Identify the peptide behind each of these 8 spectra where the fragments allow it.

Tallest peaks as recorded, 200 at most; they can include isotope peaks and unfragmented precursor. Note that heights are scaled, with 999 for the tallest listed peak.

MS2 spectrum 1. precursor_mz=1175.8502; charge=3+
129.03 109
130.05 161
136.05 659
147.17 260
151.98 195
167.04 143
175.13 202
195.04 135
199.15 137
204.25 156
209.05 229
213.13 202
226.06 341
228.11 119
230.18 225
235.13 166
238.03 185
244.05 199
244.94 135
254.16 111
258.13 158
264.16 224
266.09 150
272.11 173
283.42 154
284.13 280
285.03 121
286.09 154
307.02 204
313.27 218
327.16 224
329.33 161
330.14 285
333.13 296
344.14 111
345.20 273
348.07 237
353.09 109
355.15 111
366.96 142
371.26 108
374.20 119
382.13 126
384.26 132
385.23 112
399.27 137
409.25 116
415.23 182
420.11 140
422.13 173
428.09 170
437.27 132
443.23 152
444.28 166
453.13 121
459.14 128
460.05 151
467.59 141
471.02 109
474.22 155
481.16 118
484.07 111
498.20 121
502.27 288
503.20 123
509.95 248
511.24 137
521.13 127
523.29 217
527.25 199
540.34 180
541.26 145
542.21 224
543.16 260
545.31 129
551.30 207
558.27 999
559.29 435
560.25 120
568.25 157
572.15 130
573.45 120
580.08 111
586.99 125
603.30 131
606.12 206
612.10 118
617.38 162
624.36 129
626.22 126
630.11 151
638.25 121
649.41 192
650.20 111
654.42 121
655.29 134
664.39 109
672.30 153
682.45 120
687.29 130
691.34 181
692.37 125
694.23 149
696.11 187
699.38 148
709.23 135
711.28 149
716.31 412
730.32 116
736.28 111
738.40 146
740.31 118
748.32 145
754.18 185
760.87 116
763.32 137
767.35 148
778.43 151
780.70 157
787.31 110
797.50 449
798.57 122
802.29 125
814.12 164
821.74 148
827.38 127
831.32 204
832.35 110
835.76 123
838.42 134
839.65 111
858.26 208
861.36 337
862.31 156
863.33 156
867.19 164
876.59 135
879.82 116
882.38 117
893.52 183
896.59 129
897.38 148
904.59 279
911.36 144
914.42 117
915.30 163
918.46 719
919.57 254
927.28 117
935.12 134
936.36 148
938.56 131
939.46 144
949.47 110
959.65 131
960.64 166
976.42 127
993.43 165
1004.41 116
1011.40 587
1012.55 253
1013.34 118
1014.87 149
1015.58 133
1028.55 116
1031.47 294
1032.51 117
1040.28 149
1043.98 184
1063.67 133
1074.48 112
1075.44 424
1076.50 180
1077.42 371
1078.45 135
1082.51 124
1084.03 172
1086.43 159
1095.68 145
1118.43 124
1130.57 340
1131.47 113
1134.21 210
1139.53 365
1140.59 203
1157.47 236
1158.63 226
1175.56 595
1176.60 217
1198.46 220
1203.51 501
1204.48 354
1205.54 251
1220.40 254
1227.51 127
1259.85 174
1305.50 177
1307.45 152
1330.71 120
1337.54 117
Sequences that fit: none found

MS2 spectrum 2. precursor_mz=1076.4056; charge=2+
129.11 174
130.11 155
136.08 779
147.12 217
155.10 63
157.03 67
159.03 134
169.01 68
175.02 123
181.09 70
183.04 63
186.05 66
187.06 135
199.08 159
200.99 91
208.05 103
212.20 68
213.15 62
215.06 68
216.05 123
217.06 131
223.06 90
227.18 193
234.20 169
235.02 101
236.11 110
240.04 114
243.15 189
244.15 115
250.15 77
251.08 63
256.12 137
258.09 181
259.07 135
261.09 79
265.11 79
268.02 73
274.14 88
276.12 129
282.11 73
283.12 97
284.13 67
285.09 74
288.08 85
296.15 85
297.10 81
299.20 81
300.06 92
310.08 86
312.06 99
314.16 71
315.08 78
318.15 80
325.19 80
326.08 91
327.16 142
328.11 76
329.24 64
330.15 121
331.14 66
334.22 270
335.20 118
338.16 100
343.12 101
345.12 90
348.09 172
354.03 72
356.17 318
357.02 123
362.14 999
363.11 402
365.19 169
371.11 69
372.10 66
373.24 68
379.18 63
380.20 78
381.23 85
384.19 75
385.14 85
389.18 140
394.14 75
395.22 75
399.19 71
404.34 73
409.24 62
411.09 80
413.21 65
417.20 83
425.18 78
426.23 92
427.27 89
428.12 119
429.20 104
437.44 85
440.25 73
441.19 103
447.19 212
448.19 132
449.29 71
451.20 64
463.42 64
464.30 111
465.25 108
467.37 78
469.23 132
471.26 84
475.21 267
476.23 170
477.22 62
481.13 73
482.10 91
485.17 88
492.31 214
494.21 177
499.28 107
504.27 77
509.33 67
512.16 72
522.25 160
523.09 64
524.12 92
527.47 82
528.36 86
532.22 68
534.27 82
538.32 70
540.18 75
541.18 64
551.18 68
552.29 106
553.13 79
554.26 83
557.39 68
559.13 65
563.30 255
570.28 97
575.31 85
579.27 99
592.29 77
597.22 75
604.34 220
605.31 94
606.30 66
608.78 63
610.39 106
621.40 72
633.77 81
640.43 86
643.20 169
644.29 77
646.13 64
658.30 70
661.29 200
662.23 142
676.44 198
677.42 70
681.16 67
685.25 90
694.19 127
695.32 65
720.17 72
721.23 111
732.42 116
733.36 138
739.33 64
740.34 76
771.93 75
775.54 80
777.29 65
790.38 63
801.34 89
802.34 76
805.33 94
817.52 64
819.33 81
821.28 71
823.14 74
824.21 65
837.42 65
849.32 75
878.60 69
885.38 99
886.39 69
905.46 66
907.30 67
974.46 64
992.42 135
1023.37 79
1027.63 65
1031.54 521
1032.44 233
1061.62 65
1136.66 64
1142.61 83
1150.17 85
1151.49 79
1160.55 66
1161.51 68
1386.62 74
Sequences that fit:
#1 GESSAS[+79.9663]S[+79.9663]PEEPEEIACLEK (toss-up, 55%)
#2 GESS[+79.9663]ASS[+79.9663]PEEPEEIACLEK (long shot, 20%)
#3 GESS[+79.9663]AS[+79.9663]SPEEPEEIACLEK (long shot, 10%)
The site of the modification is ambiguous.
Species: Mus musculus
Ions assigned, assuming the first:
147.12: y1
276.12: y2
389.18: y3
492.31: y4
563.30: y5
676.44: y6
805.33: y7
1031.54: y9
1160.55: y10
1386.62: y12
187.06: b2
274.14: b3
129.11: y1-H2O
475.21: y4-NH3
1142.61: y10-H2O
169.01: b2-H2O
256.12: b3-H2O
343.12: b4-H2O
1023.37: b10-H3PO4
159.03: a2
677.42: y6 M+1
1032.44: y9 M+1

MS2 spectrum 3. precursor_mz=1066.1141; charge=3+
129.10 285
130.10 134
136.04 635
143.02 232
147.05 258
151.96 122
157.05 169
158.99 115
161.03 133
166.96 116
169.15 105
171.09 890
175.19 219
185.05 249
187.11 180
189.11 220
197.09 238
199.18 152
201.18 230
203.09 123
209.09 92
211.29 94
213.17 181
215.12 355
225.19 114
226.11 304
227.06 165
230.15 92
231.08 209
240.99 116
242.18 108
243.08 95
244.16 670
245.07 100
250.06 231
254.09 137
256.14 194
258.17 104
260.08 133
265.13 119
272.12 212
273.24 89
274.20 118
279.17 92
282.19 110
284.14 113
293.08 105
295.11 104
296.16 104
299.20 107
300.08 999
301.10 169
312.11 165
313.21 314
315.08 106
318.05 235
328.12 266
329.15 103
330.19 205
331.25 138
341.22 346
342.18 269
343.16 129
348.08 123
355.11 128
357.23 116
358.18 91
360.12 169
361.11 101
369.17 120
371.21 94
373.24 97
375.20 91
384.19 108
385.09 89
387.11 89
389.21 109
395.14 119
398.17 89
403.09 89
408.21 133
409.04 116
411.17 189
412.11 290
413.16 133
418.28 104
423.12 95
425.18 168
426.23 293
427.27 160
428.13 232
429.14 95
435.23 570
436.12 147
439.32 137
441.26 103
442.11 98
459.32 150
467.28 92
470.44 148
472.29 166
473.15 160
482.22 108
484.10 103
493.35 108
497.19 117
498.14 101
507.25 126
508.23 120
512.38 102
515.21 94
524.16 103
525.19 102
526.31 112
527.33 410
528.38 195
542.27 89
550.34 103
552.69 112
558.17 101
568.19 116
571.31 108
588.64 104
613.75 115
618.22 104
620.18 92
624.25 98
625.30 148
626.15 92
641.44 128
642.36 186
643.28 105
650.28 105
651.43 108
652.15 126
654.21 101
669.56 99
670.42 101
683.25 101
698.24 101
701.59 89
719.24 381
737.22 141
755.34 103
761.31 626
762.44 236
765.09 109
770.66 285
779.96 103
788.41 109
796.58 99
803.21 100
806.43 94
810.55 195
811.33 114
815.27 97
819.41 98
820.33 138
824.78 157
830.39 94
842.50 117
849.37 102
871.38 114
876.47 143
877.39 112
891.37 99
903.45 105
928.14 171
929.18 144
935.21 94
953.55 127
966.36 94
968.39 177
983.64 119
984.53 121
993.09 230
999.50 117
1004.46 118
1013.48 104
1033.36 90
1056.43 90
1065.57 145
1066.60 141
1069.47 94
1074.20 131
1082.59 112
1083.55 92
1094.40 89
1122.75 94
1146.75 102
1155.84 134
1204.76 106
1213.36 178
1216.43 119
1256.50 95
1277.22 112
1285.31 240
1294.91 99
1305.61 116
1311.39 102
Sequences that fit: none found

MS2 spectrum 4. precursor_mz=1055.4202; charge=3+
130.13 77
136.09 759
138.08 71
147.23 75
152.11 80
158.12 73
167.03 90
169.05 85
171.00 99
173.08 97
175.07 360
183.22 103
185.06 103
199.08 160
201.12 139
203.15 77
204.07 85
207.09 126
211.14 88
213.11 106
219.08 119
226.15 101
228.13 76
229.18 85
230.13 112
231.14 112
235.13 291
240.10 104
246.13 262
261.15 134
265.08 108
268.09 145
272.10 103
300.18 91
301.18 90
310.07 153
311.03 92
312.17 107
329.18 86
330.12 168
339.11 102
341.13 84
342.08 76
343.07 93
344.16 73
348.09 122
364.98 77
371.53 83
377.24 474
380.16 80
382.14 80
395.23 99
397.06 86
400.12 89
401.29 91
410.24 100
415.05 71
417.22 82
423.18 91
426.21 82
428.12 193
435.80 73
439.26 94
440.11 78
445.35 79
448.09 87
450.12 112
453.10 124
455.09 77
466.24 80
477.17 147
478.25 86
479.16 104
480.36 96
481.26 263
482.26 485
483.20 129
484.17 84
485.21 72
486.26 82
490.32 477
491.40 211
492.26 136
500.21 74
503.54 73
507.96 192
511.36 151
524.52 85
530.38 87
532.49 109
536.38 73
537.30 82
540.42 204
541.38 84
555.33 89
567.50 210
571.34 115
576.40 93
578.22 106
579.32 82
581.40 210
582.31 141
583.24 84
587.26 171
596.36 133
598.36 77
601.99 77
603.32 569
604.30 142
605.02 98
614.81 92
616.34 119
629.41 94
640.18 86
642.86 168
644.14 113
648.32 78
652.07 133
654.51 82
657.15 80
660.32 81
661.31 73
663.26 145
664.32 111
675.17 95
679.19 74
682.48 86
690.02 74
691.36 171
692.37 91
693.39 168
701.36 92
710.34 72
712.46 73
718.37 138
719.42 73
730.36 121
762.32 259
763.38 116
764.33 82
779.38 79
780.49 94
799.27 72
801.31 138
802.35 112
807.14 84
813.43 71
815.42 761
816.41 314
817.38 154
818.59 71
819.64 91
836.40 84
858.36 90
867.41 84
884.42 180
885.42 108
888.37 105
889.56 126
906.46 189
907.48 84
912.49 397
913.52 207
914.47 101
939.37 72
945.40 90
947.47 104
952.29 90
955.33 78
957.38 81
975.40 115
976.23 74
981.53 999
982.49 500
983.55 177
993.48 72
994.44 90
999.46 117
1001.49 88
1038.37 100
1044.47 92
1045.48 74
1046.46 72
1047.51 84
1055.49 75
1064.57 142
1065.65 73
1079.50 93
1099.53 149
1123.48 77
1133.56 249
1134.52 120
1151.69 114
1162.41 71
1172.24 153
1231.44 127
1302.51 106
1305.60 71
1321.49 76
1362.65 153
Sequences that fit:
#1 DMPHPLAGSSS[+79.9663]EEAVGGDST[+79.9663]PS[+79.9663]PDLLMAR (long shot, 30%)
#2 DMPHPLAGSS[+79.9663]SEEAVGGDST[+79.9663]PS[+79.9663]PDLLMAR (long shot, 20%)
#3 DMPHPLAGSSS[+79.9663]EEAVGGDS[+79.9663]TPS[+79.9663]PDLLMAR (long shot, 15%)
#4 DMPHPLAGSS[+79.9663]SEEAVGGDS[+79.9663]TPS[+79.9663]PDLLMAR (long shot, 10%)
#5 something else (long shot, 25%)
The site of the modification is ambiguous.
Ions assigned, assuming the first:
175.07: y1
246.13: y2
377.24: y3
490.32: y4
603.32: y5
718.37: y6
815.42: y7
982.49: y8
1079.50: y9
344.16: b3
481.26: b4
578.22: b5
691.36: b6
762.32: b7
906.46: b9
993.48: b10
158.12: y1-NH3
228.13: y2-H2O
981.53: y9-H3PO4
888.37: b9-H2O
975.40: b10-H2O
219.08: a2
491.40: y4 M+1
604.30: y5 M+1
692.37: b6 M+1
719.42: y6 M+1
763.38: b7 M+1
816.41: y7 M+1
907.48: b9 M+1
976.23: b10-H2O M+1
983.55: y8 M+1

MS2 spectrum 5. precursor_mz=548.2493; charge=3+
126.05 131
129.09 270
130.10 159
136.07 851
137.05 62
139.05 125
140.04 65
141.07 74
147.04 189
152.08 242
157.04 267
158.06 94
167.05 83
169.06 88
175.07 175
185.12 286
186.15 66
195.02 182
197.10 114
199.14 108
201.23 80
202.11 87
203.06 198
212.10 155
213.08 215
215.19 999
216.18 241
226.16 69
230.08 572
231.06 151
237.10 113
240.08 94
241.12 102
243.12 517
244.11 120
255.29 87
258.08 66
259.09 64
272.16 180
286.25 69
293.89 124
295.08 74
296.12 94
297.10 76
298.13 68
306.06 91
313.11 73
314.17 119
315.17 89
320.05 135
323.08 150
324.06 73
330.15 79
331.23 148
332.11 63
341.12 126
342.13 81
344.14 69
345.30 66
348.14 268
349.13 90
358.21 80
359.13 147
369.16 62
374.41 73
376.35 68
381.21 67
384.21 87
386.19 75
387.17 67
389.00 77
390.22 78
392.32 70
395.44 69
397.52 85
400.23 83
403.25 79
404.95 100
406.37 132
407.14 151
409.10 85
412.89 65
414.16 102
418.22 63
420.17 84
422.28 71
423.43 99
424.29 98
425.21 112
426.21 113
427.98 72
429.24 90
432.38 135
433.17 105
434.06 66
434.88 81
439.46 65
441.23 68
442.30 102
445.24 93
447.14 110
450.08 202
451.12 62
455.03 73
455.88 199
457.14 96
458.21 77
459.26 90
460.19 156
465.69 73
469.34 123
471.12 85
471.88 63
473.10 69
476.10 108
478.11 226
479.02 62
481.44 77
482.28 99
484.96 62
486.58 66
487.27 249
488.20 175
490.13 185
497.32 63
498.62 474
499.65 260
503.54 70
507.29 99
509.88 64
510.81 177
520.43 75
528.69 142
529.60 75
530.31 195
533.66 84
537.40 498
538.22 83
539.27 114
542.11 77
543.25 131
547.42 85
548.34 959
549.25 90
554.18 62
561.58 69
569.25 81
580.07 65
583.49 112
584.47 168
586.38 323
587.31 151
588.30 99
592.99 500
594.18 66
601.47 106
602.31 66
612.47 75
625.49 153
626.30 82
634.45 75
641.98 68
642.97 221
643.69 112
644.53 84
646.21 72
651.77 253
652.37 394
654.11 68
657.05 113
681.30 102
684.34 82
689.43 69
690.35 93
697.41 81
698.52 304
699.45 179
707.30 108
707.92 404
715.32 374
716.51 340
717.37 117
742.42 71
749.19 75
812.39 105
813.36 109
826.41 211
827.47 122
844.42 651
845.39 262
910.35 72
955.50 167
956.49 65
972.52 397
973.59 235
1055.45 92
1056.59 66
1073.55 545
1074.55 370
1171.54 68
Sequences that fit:
#1 IETQTQEEVRDS[+79.9663]K (near certain, 99%)
Molecular formula: C63H108N19O30P
Cleavages seen: 8 of 12
Species: Mus musculus
Ions assigned:
147.04: y1
314.17: y2
429.24: y3
684.34: y5
813.36: y6
1171.54: y9
243.12: b2
344.14: b3
331.23: y3-H3PO4
487.27: y4-H3PO4
537.40: y9-H3PO4(2+)
215.19: a2 or y3(2+)
586.38: y9(2+) or y5-H3PO4

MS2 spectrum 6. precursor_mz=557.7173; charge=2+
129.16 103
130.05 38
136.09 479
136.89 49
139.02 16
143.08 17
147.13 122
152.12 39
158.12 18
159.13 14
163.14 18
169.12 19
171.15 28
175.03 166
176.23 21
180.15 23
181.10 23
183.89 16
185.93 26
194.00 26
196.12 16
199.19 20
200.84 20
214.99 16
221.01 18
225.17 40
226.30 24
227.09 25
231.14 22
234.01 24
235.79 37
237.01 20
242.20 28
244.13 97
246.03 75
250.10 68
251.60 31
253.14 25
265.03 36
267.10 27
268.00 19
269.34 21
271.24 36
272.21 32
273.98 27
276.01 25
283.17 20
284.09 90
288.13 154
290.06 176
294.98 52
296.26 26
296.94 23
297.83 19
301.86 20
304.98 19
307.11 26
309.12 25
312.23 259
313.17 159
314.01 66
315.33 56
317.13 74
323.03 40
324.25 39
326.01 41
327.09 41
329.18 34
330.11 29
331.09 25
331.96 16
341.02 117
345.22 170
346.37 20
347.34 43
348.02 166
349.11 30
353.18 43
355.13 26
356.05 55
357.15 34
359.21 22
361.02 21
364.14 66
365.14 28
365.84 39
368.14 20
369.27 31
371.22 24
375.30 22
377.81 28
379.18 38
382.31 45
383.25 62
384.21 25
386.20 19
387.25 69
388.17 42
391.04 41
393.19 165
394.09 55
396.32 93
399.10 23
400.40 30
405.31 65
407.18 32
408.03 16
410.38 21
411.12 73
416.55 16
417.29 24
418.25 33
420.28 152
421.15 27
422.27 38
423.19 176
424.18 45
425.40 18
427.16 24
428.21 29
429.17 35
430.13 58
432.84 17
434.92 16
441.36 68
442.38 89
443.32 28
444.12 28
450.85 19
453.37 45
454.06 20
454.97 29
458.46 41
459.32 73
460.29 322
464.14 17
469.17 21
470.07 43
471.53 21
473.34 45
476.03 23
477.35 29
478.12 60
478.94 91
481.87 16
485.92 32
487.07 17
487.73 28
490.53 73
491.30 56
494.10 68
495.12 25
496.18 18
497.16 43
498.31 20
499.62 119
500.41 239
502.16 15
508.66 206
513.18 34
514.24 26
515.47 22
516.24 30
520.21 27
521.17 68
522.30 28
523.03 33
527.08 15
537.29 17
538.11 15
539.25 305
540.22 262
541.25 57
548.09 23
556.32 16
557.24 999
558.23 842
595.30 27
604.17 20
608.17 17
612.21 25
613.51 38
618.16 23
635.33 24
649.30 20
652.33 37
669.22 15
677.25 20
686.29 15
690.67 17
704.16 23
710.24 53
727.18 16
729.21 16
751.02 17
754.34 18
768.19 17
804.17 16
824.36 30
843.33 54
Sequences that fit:
#1 RRS[+79.9663]DDDDR (near certain, 98%)
Molecular formula: C37H64N17O21P
Cleavages seen: 3 of 7
Species: Mus musculus
Ions assigned:
175.03: y1
290.06: y2
405.31: y3
710.24: b5
704.16: y6-H3PO4
382.31: b3-H3PO4
497.16: b4-H3PO4
612.21: b5-H3PO4
727.18: b6-H3PO4
129.16: a1
508.66: precursor-H3PO4(2+)

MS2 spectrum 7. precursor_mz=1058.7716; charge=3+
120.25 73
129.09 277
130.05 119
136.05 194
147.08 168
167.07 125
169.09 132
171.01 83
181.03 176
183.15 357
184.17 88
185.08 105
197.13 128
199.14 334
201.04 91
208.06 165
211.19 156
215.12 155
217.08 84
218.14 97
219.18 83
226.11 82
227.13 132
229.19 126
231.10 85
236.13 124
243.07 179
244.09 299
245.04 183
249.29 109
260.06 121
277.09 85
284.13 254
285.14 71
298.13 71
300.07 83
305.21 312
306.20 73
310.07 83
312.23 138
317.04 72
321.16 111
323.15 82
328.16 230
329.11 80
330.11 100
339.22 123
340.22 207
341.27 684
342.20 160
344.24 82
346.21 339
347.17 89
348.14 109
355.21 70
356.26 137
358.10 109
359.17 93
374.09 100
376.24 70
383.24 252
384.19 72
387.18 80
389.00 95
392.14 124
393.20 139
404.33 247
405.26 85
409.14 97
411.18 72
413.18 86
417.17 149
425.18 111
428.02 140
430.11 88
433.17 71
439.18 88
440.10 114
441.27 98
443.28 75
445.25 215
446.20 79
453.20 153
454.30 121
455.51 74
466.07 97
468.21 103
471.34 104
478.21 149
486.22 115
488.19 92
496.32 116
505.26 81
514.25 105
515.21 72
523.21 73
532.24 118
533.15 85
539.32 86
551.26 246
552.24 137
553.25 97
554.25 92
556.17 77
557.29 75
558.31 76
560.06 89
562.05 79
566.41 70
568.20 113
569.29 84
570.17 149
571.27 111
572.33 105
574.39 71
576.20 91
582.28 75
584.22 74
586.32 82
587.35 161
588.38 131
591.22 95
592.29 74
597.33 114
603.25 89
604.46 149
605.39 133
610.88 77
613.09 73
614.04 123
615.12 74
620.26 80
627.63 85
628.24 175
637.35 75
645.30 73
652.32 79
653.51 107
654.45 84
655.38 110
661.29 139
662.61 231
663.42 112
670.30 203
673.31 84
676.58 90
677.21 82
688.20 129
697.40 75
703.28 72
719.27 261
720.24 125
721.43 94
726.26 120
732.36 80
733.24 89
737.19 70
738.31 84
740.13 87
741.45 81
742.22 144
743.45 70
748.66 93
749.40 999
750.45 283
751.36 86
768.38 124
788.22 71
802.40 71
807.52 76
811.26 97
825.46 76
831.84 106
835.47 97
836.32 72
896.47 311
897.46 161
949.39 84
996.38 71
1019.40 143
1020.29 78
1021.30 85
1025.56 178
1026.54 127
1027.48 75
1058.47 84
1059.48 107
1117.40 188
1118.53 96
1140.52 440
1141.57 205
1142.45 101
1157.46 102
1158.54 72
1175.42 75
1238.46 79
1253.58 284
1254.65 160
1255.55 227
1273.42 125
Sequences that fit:
#1 MKESET[+79.9663]FSDS[+79.9663]S[+79.9663]PIEIIDEFPTFVSAK (long shot, 20%)
#2 MKES[+79.9663]ETFSDS[+79.9663]S[+79.9663]PIEIIDEFPTFVSAK (long shot, 20%)
#3 MKESET[+79.9663]FS[+79.9663]DSS[+79.9663]PIEIIDEFPTFVSAK (long shot, 15%)
#4 MKES[+79.9663]ETFS[+79.9663]DSS[+79.9663]PIEIIDEFPTFVSAK (long shot, 15%)
#5 something else (long shot, 30%)
The site of the modification is ambiguous.
Ions assigned, assuming the first:
147.08: y1
218.14: y2
305.21: y3
404.33: y4
551.26: y5
652.32: y6
749.40: y7
896.47: y8
1025.56: y9
1140.52: y10
1253.58: y11
260.06: b2
129.09: y1-H2O
387.18: y4-NH3
732.36: y7-NH3
243.07: b2-NH3
1117.40: b9-H2O
405.26: y4 M+1
750.45: y7 M+1
897.46: y8 M+1
1118.53: b9-H2O M+1
1141.57: y10 M+1
1254.65: y11 M+1

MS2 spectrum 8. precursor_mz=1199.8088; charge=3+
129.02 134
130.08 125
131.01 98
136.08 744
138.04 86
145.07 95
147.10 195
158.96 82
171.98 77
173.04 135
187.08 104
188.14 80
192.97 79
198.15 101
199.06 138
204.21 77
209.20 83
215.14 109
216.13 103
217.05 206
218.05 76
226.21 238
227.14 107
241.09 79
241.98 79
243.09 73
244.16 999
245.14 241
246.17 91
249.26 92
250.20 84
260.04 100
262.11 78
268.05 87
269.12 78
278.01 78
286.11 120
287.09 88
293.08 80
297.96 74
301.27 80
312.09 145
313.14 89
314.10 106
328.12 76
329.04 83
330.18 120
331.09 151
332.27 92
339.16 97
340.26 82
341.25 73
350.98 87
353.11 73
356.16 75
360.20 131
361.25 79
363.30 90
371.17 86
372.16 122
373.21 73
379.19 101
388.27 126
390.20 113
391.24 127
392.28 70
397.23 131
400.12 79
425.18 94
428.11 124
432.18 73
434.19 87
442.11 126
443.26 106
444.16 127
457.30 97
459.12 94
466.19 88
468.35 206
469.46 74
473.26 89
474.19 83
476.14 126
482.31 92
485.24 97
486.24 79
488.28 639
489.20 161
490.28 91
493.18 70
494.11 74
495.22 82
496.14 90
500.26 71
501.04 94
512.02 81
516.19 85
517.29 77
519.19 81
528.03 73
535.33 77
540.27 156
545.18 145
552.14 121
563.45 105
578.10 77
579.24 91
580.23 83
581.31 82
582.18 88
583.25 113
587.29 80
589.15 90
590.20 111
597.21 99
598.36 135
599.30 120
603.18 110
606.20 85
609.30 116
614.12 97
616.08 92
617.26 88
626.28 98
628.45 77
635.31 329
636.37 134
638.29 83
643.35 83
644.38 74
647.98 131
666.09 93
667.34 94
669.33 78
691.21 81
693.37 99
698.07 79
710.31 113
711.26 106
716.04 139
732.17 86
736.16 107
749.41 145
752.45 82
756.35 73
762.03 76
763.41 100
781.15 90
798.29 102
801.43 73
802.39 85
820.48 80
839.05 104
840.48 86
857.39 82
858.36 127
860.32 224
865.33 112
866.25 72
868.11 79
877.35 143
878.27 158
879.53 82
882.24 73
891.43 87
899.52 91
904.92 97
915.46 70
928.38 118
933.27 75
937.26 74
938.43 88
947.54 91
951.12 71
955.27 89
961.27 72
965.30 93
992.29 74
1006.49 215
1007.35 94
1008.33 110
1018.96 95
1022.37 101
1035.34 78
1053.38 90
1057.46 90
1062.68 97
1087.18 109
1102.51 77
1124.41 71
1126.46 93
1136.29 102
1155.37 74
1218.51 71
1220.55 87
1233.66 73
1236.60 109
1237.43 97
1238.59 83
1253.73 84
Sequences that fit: no peptide assigned

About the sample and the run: This one is from Mus musculus. Spectra from Orbitrap Fusion Lumos. Low-resolution MS/MS; allow 0.5 m/z on fragment masses.